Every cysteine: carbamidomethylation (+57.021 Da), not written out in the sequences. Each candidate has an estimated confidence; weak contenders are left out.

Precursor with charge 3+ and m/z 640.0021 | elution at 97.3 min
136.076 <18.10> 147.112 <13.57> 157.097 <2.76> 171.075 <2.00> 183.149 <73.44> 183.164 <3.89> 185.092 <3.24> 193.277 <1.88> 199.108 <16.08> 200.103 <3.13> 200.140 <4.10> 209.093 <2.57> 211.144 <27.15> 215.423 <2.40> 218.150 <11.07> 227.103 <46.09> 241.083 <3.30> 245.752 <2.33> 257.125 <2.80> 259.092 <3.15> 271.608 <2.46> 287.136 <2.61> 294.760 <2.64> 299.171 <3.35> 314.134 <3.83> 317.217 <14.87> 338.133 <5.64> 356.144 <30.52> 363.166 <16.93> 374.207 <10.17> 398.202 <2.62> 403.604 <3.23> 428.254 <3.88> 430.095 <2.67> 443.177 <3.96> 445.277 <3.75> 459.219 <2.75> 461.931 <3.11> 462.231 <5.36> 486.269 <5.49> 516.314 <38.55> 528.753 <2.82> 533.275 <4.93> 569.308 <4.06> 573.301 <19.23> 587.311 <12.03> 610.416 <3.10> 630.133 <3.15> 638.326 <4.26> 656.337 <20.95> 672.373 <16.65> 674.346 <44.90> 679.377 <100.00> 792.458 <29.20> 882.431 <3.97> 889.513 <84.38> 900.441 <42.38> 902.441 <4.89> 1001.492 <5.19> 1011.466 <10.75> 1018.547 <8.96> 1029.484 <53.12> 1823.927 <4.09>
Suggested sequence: KTGQATSPEEPIYAQVAK, confident, 98%
Modified residues: none; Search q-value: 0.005; Protein: CagA (cagA, Q8KZI3); Organism: Helicobacter pylori; Observed mass: 1916.984 Da; Residues the ladder does not order: K1-A5, P8-E9
Ion assignments: Y immonium 136.076; y1 147.112; internal-SP-CO 157.097; internal-PI-CO 183.149; internal-SP 185.092; internal-PE-CO 199.108; internal-QA 200.103; y2-H2O 200.140; internal-PE-H2O 209.093; internal-PI 211.144; y2 218.150; internal-PE 227.103; internal-EE-H2O 241.083; internal-GQA 257.125; internal-EE 259.092; internal-TGQ 287.136; internal-AQV 299.171; internal-SPE 314.134; y3 317.217; internal-PEE-H2O 338.133; internal-PEE 356.144; internal-YAQ 363.166; internal-PIY 374.207; b4-NH3 398.202; y4-NH3 428.254; internal-SPEE 443.177; y4 445.277; internal-YAQV 462.231; b5 486.269; y5 516.314; b6-H2O 569.308; internal-PIYAQ 573.301; b6 587.311; b7-H2O 656.337; internal-PIYAQV 672.373; b7 674.346; y6 679.377; y7 792.458; b9-H2O 882.431; y8 889.513; b9 900.441; a10 1001.492; b10-H2O 1011.466; y9 1018.547; b10 1029.484

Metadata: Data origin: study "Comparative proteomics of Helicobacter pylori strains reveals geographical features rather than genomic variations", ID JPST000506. The sample: organism: Helicobacter pylori. Proteins were cut into peptides with trypsin.